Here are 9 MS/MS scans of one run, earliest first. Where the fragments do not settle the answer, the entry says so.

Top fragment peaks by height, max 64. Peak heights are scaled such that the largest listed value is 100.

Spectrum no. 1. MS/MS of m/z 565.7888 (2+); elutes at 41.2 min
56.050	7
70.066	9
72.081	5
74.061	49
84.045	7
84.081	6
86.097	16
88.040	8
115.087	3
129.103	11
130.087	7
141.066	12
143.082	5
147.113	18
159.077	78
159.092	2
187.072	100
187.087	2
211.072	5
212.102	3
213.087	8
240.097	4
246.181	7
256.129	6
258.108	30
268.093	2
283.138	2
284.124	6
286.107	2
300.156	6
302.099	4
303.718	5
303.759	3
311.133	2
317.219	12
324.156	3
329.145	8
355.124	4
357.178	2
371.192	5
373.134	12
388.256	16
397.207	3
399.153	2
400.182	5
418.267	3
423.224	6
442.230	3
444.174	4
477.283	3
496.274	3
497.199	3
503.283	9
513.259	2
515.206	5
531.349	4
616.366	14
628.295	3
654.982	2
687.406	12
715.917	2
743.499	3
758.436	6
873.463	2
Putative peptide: not identified
Observed mass: 1129.563 Da

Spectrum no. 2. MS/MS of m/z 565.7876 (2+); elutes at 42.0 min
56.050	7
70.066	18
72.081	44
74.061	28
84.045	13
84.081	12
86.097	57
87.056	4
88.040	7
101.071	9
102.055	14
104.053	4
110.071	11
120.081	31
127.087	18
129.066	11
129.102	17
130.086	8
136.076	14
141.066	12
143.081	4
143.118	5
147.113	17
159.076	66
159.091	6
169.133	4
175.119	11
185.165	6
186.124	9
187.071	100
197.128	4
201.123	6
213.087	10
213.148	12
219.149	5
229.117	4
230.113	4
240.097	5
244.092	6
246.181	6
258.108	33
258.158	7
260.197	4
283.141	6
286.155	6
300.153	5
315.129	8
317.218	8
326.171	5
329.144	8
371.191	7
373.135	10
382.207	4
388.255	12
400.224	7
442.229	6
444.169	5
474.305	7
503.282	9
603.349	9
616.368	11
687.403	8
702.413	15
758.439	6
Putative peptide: EAIADQDLQK (45%)
Observed mass: 1129.561 Da
Interpreted peaks: {"imm(E-H2O)": 84.045, "imm(K-NH3)": 84.081, "imm(L/I)": 86.097, "imm(D)": 88.040, "imm(Q)": 101.071, "a1": 102.055, "y1-H2O": 129.102, "y1-NH3": 130.086, "y1": 147.113, "y3": 388.255, "y4": 503.282}
Apparently also in the isolation window: AGEGIVEVTVR, 2+, precursor 565.31. Ions: b2 129.066, y1 175.119, b3 258.108, b4 315.129, y4 474.305, y5 603.349, y6 702.413

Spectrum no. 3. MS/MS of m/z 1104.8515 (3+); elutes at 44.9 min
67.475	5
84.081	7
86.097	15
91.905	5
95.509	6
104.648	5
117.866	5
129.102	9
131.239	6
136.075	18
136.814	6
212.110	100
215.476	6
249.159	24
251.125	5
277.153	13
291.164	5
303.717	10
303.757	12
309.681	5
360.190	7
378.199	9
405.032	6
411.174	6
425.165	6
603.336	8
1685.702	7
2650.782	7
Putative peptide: YITVSNHIPYEIDKDDQDPNFQTSNSGSK (60%)
Observed mass: 3311.533 Da
Interpreted peaks: {"imm(K-NH3)": 84.081, "imm(L/I)": 86.097, "y1-H2O": 129.102, "imm(Y)": 136.075, "a2": 249.159, "b2": 277.153, "y3": 291.164, "b3-H2O": 360.190, "b3": 378.199}

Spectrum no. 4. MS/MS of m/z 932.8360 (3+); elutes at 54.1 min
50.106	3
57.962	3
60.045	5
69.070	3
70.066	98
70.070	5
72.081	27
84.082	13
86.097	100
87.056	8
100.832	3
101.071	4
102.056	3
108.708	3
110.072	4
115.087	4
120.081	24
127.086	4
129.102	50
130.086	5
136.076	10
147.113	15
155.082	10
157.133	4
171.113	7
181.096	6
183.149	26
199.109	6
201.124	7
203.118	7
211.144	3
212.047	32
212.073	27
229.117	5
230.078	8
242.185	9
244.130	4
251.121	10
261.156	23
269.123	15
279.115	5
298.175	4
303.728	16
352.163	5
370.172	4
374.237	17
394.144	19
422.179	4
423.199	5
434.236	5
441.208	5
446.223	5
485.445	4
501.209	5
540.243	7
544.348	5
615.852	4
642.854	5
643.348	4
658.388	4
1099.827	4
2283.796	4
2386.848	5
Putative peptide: LKPNDNVIFSSSPIPGNTASVNAVINK (90%)
Mods: none | Theoretical neutral mass: 2795.4818 Da | Share of listed intensity explained: 68% | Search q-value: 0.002 | Observed mass: 2795.486 Da
Interpreted peaks: {"imm(S)": 60.045, "imm(P)": 70.066, "imm(V)": 72.081, "imm(K-NH3)": 84.082, "imm(L/I)": 86.097, "imm(N)": 87.056, "imm(F)": 120.081, "internal-PG-CO": 127.086, "y1-H2O": 129.102, "y1-NH3": 130.086, "y1": 147.113, "internal-PG": 155.082, "internal-AV": 171.113, "internal-PI-CO": 183.149, "internal-PI": 211.144, "internal-ND": 230.078, "b2": 242.185, "y2-NH3": 244.130, "y2": 261.156, "internal-PGN": 269.123, "internal-SPI": 298.175, "internal-PGNT": 370.172, "y3": 374.237, "internal-PGNTA": 441.208, "internal-PNDNV": 540.243, "y5": 544.348, "y13 2+": 642.854, "y6": 658.388}

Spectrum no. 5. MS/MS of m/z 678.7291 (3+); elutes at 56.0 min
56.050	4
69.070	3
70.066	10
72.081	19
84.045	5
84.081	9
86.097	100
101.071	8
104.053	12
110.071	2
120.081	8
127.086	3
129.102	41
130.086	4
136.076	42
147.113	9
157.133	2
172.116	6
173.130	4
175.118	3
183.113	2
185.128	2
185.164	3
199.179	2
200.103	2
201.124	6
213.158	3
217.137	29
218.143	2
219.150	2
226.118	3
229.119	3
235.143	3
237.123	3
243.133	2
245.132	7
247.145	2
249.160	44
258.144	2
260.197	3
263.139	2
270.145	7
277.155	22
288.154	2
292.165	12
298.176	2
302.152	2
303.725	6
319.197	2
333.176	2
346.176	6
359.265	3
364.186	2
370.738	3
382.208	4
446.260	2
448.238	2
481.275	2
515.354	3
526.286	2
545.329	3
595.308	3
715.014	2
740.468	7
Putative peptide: IYVTYKPSILDPQGVVIK picked at isotope +1 (20%) or QIAAPVVLEELRPATIADK (15%)
The evidence is split between these peptides.
Observed mass: 2033.165 Da (M+1 peak)
Interpreted peaks, assuming the first: {"imm(P)": 70.066, "imm(V)": 72.081, "imm(Q-NH3)": 84.045, "imm(K-NH3)": 84.081, "imm(L/I)": 86.097, "imm(Q)": 101.071, "y1-H2O": 129.102, "y1-NH3": 130.086, "imm(Y)": 136.076, "y1": 147.113, "internal-VT-CO": 173.130, "internal-VT-H2O": 183.113, "internal-VI-CO": 185.164, "internal-VT": 201.124, "internal-VI": 213.158, "internal-PQ": 226.118, "internal-LD": 229.119, "internal-YV-CO": 235.143, "a2": 249.160, "y2": 260.197, "internal-YV": 263.139, "b2": 277.155, "internal-YK": 292.165, "internal-PSI": 298.176, "internal-YVT-H2O": 346.176, "y3": 359.265, "internal-YVT": 364.186, "y7 2+": 370.738, "internal-PQGV": 382.208, "internal-PQGVV": 481.275, "y5": 515.354, "internal-PSILD": 526.286, "y7": 740.468}
Apparently also in the isolation window: MLGSLQMFEATK, 2+, precursor 678.34. Ions: b2 245.132, b3 302.152, y3 319.197, y4 448.238, y5 595.308

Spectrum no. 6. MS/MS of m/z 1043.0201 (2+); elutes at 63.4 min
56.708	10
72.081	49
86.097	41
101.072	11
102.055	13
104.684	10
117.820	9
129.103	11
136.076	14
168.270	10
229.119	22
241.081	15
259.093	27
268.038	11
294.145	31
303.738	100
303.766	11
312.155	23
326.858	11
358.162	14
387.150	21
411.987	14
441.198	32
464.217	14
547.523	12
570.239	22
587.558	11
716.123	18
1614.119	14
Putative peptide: [-17.0265]-QTVEEQVVYLAQLHGMEK (60%)
Observed mass: 2084.026 Da
Interpreted peaks: {"imm(V)": 72.081, "imm(L/I)": 86.097, "imm(Q)": 101.072, "imm(E)": 102.055, "y1-H2O": 129.103, "imm(Y)": 136.076, "b3-H2O": 294.145, "b3": 312.155, "internal-VEE": 358.162, "internal-EEQ": 387.150, "b4": 441.198, "y4": 464.217, "b5": 570.239}

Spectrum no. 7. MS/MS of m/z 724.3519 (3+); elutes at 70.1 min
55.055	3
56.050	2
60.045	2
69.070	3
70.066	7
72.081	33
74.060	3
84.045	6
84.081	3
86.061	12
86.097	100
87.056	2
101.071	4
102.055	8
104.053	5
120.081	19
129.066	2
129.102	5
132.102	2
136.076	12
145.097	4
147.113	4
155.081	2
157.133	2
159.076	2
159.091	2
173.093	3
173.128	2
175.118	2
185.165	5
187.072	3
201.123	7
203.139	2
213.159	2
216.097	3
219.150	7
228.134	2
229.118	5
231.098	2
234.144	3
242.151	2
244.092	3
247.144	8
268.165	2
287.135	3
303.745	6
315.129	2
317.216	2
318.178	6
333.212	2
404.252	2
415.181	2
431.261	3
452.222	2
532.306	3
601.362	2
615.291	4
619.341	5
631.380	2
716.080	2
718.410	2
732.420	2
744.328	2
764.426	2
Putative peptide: no peptide assigned
Observed mass: 2170.034 Da

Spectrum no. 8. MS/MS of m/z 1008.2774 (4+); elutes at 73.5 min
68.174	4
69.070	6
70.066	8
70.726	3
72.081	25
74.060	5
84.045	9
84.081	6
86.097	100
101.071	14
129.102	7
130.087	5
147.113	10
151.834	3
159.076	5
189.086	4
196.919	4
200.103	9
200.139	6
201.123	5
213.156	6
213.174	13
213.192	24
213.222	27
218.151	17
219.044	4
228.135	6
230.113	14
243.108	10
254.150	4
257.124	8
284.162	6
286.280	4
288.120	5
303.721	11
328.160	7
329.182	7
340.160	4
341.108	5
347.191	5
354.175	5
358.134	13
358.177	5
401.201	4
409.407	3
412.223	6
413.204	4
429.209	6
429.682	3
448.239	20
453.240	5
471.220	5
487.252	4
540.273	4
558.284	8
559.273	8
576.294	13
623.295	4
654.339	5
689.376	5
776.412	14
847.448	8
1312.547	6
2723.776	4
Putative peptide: unknown
Observed mass: 4029.080 Da
Part of the spectrum fits: TSINAATSLAAVTQAQQTGAQAINQDILSAEIASLQTEAK, 4+, precursor 1007.78. Ions: y1 147.113, b2 189.086, y2 218.151, y3 347.191, y4 448.239, b5 487.252, y5 576.294, y7 776.412, y8 847.448

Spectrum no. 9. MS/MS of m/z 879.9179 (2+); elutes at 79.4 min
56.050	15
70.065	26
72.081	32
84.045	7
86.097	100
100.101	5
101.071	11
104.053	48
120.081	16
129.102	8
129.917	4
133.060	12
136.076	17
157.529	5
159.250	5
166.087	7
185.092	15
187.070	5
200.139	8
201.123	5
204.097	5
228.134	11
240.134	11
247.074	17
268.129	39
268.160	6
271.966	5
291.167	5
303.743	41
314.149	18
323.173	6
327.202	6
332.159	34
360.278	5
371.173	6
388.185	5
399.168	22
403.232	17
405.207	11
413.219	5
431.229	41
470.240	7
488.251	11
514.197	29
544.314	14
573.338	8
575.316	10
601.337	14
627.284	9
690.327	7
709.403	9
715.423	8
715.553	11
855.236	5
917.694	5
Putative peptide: not identified
Observed mass: 1757.821 Da

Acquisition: Source organism: Fructobacillus tropaeoli. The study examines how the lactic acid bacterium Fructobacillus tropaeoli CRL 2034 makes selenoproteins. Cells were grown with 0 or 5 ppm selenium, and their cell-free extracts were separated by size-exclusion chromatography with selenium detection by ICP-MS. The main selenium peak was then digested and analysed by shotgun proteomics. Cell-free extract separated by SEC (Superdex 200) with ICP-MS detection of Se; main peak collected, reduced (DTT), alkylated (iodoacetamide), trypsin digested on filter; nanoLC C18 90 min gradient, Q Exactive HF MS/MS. Conditions of this sample: strain: CRL 2034; material: cell-free extract; medium: MRSf; time: 24 h growth; extract: size-exclusion chromatography selenium peak fraction, trypsin digest. Enzyme used for proteolysis: trypsin. The peptide ions were fragmented by HCD; the mass spectrometer was Q Exactive HF.